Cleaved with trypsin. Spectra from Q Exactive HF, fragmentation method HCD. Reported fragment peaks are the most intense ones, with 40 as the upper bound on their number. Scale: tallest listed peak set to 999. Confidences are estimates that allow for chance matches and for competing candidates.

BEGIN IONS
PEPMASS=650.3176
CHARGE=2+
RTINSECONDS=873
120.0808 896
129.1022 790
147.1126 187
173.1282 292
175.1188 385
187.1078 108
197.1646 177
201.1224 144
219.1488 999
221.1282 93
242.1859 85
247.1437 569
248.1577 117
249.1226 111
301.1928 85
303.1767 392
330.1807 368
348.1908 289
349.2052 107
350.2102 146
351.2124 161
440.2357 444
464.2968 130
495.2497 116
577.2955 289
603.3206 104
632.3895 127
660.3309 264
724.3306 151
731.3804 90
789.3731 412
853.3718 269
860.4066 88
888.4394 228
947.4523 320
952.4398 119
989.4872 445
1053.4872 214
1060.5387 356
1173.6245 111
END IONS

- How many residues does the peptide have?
  Peptide length = 10 residues.

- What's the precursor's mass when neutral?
  Computed: 1298.621 Da. Method: (m/z − 1.00728) × 2.

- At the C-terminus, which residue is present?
  That is arginine (R).

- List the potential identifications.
  1. VFTVEM(+15.99)HHQR - 99%

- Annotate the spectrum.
  219.1488 -> a2, 120.0808 -> imm(F), 247.1437 -> b2, 989.4872 -> y8-CH4SO, 440.2357 -> y3, 789.3731 -> y6-CH4SO, 303.1767 -> y2, 175.1188 -> y1, 330.1807 -> b3-H2O, 173.1282 -> int TV-CO, 577.2955 -> y4, 348.1908 -> b3, 853.3718 -> y6, 660.3309 -> y5-CH4SO, 888.4394 -> y7-CH4SO, 1053.4872 -> y8, 724.3306 -> y5, 201.1224 -> int TV, 952.4398 -> y7, 249.1226 -> int FT, 221.1282 -> int FT-CO

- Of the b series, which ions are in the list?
  b2 and b3.

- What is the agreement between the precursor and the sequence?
  The calculated m/z comes out at 650.3168, for an error of +1.3 ppm.